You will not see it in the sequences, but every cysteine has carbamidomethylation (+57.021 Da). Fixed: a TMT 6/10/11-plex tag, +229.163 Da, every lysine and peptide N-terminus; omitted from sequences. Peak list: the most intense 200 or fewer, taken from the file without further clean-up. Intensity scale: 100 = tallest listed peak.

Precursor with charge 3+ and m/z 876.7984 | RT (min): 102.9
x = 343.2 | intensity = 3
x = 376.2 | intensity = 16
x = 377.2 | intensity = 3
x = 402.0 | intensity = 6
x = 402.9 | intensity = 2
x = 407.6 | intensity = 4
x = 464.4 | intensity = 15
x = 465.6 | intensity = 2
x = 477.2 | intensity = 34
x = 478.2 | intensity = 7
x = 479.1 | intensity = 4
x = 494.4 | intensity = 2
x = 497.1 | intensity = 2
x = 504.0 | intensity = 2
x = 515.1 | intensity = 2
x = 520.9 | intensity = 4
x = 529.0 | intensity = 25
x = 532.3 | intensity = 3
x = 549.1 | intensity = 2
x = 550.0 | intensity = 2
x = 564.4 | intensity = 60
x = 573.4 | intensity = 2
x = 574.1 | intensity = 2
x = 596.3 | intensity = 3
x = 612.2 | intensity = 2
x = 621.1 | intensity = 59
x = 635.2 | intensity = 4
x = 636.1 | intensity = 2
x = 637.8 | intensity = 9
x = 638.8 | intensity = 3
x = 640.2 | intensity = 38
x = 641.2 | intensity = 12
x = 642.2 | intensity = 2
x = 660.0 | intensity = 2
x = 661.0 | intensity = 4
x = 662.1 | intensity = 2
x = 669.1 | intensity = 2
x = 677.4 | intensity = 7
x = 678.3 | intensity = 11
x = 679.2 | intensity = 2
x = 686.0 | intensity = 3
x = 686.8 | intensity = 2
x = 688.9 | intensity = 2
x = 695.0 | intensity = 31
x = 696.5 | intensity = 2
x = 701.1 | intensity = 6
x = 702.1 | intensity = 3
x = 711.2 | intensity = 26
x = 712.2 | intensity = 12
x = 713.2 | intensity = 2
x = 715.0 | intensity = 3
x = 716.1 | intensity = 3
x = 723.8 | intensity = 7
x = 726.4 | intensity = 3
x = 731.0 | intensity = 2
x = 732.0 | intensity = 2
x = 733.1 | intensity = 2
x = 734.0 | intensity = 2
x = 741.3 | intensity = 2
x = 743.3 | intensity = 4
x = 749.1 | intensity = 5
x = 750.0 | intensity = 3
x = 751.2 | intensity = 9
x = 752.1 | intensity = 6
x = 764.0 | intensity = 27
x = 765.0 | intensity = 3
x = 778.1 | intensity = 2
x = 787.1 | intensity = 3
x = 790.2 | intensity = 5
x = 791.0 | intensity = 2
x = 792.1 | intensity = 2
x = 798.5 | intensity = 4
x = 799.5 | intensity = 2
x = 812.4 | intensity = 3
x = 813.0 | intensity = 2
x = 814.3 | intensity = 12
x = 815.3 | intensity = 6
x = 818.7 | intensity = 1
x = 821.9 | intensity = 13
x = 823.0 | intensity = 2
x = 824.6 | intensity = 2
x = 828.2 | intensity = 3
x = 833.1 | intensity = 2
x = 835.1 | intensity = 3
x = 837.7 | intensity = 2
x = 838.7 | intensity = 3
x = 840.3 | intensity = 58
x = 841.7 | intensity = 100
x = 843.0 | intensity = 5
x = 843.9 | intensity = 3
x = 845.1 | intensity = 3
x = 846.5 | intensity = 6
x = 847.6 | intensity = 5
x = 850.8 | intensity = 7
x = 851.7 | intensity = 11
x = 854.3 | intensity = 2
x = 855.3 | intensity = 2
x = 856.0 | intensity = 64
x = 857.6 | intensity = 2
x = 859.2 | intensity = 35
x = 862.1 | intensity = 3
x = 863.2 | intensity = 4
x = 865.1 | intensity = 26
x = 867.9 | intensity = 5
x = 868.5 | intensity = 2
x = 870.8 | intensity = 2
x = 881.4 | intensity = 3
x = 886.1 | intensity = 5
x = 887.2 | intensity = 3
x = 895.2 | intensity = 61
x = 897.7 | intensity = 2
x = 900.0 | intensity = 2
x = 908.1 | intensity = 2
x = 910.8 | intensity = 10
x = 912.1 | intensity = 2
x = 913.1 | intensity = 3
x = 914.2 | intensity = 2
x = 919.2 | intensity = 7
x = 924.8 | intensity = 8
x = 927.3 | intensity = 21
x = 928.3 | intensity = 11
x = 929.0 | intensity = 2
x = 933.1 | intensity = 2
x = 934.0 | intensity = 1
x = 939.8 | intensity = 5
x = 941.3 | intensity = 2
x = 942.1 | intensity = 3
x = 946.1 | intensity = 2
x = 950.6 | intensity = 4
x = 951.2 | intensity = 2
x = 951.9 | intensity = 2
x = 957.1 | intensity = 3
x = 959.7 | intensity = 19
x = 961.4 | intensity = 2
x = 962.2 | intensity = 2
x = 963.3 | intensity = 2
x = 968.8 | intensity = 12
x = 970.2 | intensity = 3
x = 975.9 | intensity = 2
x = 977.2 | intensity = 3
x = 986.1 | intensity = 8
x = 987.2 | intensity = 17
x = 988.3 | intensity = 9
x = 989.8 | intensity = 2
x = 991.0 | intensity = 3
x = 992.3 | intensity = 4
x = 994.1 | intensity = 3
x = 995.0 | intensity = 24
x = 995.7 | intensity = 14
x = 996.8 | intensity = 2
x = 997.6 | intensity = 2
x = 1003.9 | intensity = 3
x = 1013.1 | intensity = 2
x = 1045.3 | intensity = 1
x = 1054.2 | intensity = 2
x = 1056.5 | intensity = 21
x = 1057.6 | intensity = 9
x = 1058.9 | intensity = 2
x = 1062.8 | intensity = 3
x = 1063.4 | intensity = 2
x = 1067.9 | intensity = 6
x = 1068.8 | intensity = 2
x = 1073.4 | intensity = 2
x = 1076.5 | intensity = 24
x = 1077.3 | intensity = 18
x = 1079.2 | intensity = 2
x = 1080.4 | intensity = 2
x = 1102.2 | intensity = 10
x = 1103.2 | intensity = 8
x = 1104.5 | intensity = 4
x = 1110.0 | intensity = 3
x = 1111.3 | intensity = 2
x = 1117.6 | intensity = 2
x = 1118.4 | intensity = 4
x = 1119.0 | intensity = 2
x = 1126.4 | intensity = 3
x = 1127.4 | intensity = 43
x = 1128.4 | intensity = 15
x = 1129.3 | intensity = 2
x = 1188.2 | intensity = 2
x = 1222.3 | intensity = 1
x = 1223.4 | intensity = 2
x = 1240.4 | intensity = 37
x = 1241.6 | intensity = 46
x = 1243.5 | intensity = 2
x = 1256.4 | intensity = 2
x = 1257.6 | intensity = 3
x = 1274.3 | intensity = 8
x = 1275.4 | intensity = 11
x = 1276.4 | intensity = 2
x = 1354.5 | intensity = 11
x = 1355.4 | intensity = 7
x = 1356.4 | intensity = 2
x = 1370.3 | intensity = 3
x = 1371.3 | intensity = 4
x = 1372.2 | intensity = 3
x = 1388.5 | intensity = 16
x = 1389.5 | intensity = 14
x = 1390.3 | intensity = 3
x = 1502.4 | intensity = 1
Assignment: ITEQLIEAINN(deam)GDFEAYTK
Confidence: high
Alternative assignments: none close
Formula: C112[13C]8H188N24[15N]2O39
Calculated mass: 2627.3736 Da
Precursor error: -0.1 ppm
Share of listed intensity explained: 52%
Bonds covered: 15 of 18
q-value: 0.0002
Protein: Calcium/calmodulin-dependent protein kinase type II subunit gamma (Camk2g, Q923T9)
Taxon: Mus musculus
Stretches of unproven order: T2-Q4, N11-G12
Ions assigned: b1 343.2, y1 376.2, y1 13C 377.2, y2 477.2, y2 13C 478.2, b8++ 564.4, b9++ 621.1, y9++ 637.8, y3 640.2, y3 13C 641.2, b10++ 678.3, y10++ 695.0, b4 701.1, b4 13C 702.1, y4 711.2, y4 13C 712.2, y11++ 751.2, b12++ 764.0, b5 814.3, b5 13C 815.3, b13++ 821.9, y5 840.3, y13++ 851.7, b14++ 895.2, b6 927.3, b6 13C 928.3, b15++ 959.7, b16-H2O++ 986.1, y6 987.2, y6 13C 988.3, b16++ 995.0, b7 1056.5, b7 13C 1057.6, b17++ 1076.5, y7 1102.2, y7 13C 1103.2, b8 1127.4, b8 13C 1128.4, b9 1240.4, b10 1354.5, b10 13C 1355.4, y10 1388.5, y10 13C 1389.5

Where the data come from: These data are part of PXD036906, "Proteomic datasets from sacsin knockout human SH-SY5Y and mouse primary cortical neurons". organism=Mus musculus. The proteins underwent trypsin digestion. For these spectra the fragmentation method was CID. Fragment masses are of low resolution, good to about 0.5 m/z.